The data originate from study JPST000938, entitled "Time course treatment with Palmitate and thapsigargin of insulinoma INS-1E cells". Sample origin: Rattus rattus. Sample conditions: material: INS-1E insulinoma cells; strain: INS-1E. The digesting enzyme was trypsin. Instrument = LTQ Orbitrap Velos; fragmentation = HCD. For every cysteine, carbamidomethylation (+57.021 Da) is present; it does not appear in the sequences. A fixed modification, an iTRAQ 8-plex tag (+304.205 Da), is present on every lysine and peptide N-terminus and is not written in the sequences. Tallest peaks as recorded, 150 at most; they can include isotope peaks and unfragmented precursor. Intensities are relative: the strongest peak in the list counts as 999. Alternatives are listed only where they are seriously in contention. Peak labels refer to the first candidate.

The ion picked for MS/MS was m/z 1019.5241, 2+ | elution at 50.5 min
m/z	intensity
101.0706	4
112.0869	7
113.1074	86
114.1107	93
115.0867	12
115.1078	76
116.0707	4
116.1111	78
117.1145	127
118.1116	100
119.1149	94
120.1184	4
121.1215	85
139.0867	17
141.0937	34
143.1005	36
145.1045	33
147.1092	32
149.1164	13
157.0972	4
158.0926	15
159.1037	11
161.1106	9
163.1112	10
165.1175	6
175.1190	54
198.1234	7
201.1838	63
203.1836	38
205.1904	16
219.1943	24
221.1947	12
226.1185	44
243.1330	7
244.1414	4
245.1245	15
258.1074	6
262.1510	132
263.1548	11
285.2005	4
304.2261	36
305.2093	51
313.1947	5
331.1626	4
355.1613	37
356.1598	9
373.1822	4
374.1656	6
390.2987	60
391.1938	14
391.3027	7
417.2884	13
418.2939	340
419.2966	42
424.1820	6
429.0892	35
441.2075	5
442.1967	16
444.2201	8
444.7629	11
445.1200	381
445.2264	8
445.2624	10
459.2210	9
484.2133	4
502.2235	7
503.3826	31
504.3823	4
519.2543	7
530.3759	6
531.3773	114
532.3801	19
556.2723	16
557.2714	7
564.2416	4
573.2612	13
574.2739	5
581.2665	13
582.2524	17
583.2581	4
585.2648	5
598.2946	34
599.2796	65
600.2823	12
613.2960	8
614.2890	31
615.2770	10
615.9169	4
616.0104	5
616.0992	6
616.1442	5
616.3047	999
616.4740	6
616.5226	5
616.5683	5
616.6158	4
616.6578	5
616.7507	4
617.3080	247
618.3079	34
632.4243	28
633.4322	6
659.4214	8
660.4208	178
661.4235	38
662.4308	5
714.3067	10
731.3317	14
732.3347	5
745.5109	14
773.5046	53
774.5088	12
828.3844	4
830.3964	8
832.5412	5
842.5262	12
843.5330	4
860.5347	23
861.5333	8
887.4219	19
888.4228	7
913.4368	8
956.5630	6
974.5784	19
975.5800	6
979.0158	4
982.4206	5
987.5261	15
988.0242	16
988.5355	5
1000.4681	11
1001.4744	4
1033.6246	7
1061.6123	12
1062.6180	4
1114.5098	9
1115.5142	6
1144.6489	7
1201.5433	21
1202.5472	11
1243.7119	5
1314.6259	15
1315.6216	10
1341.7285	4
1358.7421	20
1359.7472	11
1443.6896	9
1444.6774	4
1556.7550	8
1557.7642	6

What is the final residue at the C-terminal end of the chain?
R (arginine).

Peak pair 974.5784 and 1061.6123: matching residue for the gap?
The interval measures 87.0339 and matches serine (S), residue mass 87.0320.

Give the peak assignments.
mz,ion
175.1190,y1
262.1510,y2
391.1938,y3
519.2543,y4
616.3047,y5
731.3317,y6
830.3964,y7
418.2939,b1
531.3773,b2
660.4208,b3
773.5046,b4
860.5347,b5
974.5784,b6
1061.6123,b7
158.0926,y1-NH3
244.1414,y2-H2O
245.1245,y2-NH3
373.1822,y3-H2O
374.1656,y3-NH3
502.2235,y4-NH3
598.2946,y5-H2O
599.2796,y5-NH3
714.3067,y6-NH3
913.4368,y8-CH4SO
1000.4681,y9-CH4SO
1114.5098,y10-CH4SO
1201.5433,y11-CH4SO
1314.6259,y12-CH4SO
1556.7550,y14-CH4SO
842.5262,b5-H2O
956.5630,b6-H2O
1144.6489,b8-CH4SO
1243.7119,b9-CH4SO
1358.7421,b10-CH4SO
390.2987,a1
503.3826,a2
632.4243,a3
745.5109,a4
832.5412,a5
1033.6246,a7
987.5261,precursor-CH4SO(2+)
198.1234,internal PQ-CO
226.1185,internal PQ
243.1330,internal LE
258.1074,internal QE
355.1613,internal PQE
442.1967,internal PQES
101.0706,immonium Q
112.0869,immonium R-NH3
305.2093,whole tag
113.1074,reporter ion
114.1107,reporter ion
115.1078,reporter ion
116.1111,reporter ion
117.1145,reporter ion
118.1116,reporter ion
119.1149,reporter ion
120.1184,reporter ion
121.1215,reporter ion
263.1548,y2 M+1
356.1598,internal PQE M+1
391.3027,a1 M+1
419.2966,b1 M+1
504.3823,a2 M+1
532.3801,b2 M+1
600.2823,y5-NH3 M+1
633.4322,a3 M+1
661.4235,b3 M+1
662.4308,b3 M+2
732.3347,y6 M+1
774.5088,b4 M+1
843.5330,b5-H2O M+1
861.5333,b5 M+1
975.5800,b6 M+1
988.0242,precursor-CH4SO(2+) M+1
988.5355,precursor-CH4SO(2+) M+2
1001.4744,y9-CH4SO M+1
1062.6180,b7 M+1
1115.5142,y10-CH4SO M+1
1202.5472,y11-CH4SO M+1
1315.6216,y12-CH4SO M+1
1359.7472,b10-CH4SO M+1
1557.7642,y14-CH4SO M+1

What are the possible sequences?
LLELSNSM(ox)VDPQESR (confidence 99%)